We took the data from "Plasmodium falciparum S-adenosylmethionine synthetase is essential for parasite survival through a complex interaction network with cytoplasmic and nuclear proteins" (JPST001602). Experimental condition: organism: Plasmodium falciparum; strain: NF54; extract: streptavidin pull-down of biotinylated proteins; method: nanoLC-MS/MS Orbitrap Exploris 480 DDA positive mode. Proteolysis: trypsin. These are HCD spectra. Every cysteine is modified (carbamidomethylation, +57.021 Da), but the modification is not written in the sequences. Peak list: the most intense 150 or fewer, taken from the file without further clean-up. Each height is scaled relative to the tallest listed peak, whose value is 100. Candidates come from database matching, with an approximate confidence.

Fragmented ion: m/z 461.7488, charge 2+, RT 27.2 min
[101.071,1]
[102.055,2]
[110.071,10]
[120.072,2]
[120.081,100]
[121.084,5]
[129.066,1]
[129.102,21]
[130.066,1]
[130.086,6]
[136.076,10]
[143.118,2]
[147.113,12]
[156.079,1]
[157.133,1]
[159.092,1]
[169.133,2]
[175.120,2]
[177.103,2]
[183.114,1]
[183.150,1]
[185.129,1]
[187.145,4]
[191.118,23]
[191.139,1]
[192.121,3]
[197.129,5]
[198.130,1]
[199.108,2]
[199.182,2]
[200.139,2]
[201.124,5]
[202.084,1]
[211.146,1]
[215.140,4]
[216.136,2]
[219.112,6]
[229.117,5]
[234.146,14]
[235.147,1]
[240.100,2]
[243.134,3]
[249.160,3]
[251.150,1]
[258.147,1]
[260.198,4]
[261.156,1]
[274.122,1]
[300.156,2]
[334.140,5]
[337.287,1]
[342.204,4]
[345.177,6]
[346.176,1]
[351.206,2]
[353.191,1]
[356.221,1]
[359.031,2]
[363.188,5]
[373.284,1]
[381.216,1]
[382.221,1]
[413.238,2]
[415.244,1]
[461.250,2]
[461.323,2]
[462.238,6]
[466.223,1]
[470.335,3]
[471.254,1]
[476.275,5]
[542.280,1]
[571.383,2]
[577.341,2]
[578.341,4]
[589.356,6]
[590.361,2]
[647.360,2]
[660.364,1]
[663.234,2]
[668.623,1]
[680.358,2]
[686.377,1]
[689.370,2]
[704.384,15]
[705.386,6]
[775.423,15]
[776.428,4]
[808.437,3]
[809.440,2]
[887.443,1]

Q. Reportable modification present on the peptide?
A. No, nothing to report.

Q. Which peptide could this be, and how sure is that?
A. {"FADLLESK": 0.99}

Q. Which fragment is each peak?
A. imm. E = 102.055; imm. F = 120.081; imm. F isotope = 121.084; y1-H2O = 129.102; y1-NH3 = 130.086; y1 = 147.113; a2 = 191.118; a2 isotope = 192.121; int(DL-CO) = 201.124; int(LE-CO) = 215.140; y2-H2O = 216.136; b2 = 219.112; int(DL) = 229.117; y2 = 234.146; y2 isotope = 235.147; int(LE) = 243.134; int(ADL) = 300.156; b3 = 334.140; int(DLL) = 342.204; y3-H2O = 345.177; int(LLE) = 356.221; y3 = 363.188; int(ADLL) = 413.238; y4 = 476.275; y5 = 589.356; y5 isotope = 590.361; y6-H2O = 686.377; y6 = 704.384; y6 isotope = 705.386; y7 = 775.423; y7 isotope = 776.428

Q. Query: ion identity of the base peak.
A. m/z 120.081 represents imm. F, namely the immonium ion of phenylalanine.